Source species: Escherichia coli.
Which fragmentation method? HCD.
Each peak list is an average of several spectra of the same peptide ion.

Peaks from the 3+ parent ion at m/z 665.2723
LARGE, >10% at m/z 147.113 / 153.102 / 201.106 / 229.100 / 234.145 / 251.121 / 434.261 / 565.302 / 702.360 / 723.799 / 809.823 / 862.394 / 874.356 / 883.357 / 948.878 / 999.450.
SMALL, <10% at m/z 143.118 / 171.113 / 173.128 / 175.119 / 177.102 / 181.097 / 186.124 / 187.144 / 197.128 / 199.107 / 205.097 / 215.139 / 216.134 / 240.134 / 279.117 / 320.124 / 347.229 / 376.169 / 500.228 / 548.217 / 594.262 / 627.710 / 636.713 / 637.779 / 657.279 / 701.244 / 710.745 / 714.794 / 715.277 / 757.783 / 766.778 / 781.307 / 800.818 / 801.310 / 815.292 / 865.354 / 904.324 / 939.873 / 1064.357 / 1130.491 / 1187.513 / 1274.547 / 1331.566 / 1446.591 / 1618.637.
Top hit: PMFGDN[Deamidated]GSGMHC[Carbamidomethyl]HMSLSK (prob. 99%)
Explained intensity: 73%
Bond coverage: 17 of 17
Organism: Escherichia coli
Peak annotations: 147.113 is y1; 234.145 is y2; 347.229 is y3; 434.261 is y4; 565.302 is y5; 702.360 is y6; 862.394 is y7; 999.450 is y8; 500.228 is y8^2; 1130.491 is y9; 1187.513 is y10; 594.262 is y10^2; 1274.547 is y11; 637.779 is y11^2; 1331.566 is y12; 1446.591 is y13; 723.799 is y13^2; 781.307 is y14^2; 1618.637 is y15; 809.823 is y15^2; 883.357 is y16^2; 948.878 is y17^2; 229.100 is b2; 376.169 is b3; 548.217 is b5; 216.134 is y2-18; 657.279 is y12-18^2; 714.794 is y13-18^2; 800.818 is y15-18^2; 801.310 is y15-17^2; 874.356 is y16-18^2; 939.873 is y17-18^2; 815.292 is b15-18^2; 201.106 is a2; 177.102 is FG-28 internal; 205.097 is FG internal; 251.121 is MF-28 internal; 279.117 is MF internal; 320.124 is FGD internal